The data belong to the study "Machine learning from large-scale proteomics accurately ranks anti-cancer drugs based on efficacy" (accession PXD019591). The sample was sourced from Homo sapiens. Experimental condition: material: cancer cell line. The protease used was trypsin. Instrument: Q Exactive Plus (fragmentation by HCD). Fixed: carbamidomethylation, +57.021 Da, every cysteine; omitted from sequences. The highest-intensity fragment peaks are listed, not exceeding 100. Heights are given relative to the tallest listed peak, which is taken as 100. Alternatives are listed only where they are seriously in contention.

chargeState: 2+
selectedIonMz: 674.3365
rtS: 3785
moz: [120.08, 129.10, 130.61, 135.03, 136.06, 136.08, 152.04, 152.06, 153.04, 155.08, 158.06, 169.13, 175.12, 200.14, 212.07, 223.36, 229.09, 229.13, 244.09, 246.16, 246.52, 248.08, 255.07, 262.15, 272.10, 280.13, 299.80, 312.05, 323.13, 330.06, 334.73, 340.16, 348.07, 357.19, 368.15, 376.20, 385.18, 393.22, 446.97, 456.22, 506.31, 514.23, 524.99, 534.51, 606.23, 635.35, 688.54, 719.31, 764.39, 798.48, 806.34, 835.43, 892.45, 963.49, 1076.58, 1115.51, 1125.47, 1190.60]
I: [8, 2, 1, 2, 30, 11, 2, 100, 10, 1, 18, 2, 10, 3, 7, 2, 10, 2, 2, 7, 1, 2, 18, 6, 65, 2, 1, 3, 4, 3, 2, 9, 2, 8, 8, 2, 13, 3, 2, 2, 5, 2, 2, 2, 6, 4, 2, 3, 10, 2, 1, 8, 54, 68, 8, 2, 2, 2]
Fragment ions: 175.12 -> y1; 246.16 -> y2; 393.22 -> y3; 506.31 -> y4; 635.35 -> y5; 764.39 -> y6; 835.43 -> y7; 892.45 -> y8; 963.49 -> y9; 1076.58 -> y10; 1190.60 -> y11; 158.06 -> b1; 272.10 -> b2; 385.18 -> b3; 456.22 -> b4; 229.13 -> y2-NH3; 376.20 -> y3-NH3; 255.07 -> b2-NH3; 368.15 -> b3-NH3; 357.19 -> a3; 120.08 -> imm(F)
First choice: (+43.01)-NNLAGAEELFAR
Estimated probability: 85%
Mods: carbamylation on the N-terminus | Molecular formula: C57H90N18O20 | Monoisotopic mass: 1346.6579 Da | Error: +0.4 ppm | Intensity explained: 57% | Backbone bonds with an ion: 11 of 11 | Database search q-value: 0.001 | Protein match: Clathrin heavy chain 1 (CLTC, Q00610) | Residues: 355-366 | Species: Homo sapiens